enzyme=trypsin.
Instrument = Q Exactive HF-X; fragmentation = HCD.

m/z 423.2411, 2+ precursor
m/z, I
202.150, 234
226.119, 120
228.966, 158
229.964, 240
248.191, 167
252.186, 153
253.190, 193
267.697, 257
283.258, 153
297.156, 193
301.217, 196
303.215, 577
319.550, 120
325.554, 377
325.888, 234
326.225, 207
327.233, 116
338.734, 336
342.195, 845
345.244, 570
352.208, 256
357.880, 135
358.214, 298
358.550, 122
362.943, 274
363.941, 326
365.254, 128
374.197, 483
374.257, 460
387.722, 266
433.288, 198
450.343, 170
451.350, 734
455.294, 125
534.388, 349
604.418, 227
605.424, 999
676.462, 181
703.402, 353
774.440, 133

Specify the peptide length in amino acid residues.
Length: 8 residues.

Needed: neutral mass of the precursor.
844.468 Da = 2 × (m/z − 1.00728).

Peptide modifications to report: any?
Yes, the peptide carries phosphorylation on T4, a SILAC label on K7 and a SILAC label on K8.

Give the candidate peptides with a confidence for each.
AAAT(ph)PAK(+4)K(+4) (confidence 0.99)

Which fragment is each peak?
{"283.258": "y2", "451.350": "y4", "703.402": "y6", "352.208": "y6(2+)", "774.440": "y7", "387.722": "y7(2+)", "534.388": "y5-H3PO4", "267.697": "y5-H3PO4(2+)", "605.424": "y6-H3PO4", "303.215": "y6-H3PO4(2+)", "676.462": "y7-H3PO4", "338.734": "y7-H3PO4(2+)", "297.156": "b4-H3PO4", "374.257": "prec-H3PO4(2+)", "301.217": "internal-PAK(+4)"}

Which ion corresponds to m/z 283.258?
It is y2 at m/z 283.258: the last 2 residues (KK), charge 1+.

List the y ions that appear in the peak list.
y2, y4, y6 and y7.

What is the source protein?
Nucleolin (NCL, P19338), residues 89 to 96.